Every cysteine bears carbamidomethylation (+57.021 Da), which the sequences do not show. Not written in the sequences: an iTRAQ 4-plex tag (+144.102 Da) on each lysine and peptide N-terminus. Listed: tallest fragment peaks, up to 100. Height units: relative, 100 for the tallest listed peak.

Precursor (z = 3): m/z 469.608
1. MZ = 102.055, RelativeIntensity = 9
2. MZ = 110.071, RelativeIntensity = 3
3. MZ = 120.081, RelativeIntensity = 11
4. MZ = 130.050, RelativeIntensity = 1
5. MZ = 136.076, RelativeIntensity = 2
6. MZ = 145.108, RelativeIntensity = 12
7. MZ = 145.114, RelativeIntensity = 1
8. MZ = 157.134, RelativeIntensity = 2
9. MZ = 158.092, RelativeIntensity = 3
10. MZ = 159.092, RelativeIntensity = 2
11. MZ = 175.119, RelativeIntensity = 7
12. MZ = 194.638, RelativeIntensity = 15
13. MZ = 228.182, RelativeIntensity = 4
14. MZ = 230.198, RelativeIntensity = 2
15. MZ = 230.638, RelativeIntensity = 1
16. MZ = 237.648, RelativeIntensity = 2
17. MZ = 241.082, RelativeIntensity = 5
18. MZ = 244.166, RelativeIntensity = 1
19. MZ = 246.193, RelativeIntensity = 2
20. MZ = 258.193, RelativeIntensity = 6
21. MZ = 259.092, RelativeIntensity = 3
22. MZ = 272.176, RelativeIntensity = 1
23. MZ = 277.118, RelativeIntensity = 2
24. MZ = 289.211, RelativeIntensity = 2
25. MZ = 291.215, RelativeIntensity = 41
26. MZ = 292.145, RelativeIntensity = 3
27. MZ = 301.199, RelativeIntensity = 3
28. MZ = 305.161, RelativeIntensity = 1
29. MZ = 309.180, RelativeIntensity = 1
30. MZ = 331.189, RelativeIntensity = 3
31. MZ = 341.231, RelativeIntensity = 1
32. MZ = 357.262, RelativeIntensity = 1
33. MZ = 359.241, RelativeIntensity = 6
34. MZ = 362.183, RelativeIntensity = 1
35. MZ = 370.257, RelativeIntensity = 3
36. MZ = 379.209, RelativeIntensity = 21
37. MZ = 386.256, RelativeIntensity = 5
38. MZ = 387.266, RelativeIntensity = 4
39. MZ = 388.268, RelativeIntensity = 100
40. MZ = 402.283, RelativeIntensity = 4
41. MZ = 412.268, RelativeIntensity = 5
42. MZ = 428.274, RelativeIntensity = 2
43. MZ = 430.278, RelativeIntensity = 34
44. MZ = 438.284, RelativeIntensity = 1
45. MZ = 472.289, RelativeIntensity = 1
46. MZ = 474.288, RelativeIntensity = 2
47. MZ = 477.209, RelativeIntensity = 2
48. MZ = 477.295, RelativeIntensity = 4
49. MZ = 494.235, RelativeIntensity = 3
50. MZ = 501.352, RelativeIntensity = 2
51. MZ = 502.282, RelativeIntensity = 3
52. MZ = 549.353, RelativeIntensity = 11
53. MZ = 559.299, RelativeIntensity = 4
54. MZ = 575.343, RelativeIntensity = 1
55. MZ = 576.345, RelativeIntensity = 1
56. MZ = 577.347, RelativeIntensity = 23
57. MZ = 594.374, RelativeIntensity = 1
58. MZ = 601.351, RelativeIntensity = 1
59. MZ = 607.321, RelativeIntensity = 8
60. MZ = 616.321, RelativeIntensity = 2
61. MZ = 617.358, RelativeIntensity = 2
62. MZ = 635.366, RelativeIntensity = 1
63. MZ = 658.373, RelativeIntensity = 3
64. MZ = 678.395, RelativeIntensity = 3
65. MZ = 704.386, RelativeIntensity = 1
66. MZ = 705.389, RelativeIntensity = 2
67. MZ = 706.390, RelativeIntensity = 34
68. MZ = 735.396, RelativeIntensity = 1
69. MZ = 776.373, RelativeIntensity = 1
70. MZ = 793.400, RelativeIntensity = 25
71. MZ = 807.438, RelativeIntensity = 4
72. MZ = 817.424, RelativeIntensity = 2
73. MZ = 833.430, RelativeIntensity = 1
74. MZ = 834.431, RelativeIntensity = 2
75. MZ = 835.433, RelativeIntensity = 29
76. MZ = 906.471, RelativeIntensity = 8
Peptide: LTAFEEAIPK [secure, 99%]
Mods: only the fixed ones
Molecular formula: C60[13C]6H107N13[15N]2O18
Monoisotopic mass: 1405.8061 Da
Bonds covered: 9 of 9
Measured neutral mass: 1405.802 Da
Residues whose order the peaks leave open: none
Assigned peaks:
* 102.055 = Imm-E
* 120.081 = Imm-F
* 145.108 = cleaved tag
* 194.638 = y2 2+
* 230.198 = a1
* 241.082 = int. EE-H2O
* 258.193 = b1
* 259.092 = int. EE
* 277.118 = int. FE
* 291.215 = y1
* 341.231 = b2-H2O
* 359.241 = b2
* 370.257 = y2-H2O
* 388.268 = y2
* 402.283 = a3
* 412.268 = b3-H2O
* 430.278 = b3
* 501.352 = y3
* 549.353 = a4
* 577.347 = b4
* 678.395 = a5
* 706.390 = b5
* 807.438 = a6
* 817.424 = b6-H2O
* 835.433 = b6
* 906.471 = b7

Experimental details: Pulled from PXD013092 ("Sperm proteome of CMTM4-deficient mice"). The biological material was derived from Mus musculus. Sample conditions: material: sperm; itraq mix: Cmtm4 knockout and wild type. Protein cleavage by trypsin. These spectra were measured on Q Exactive.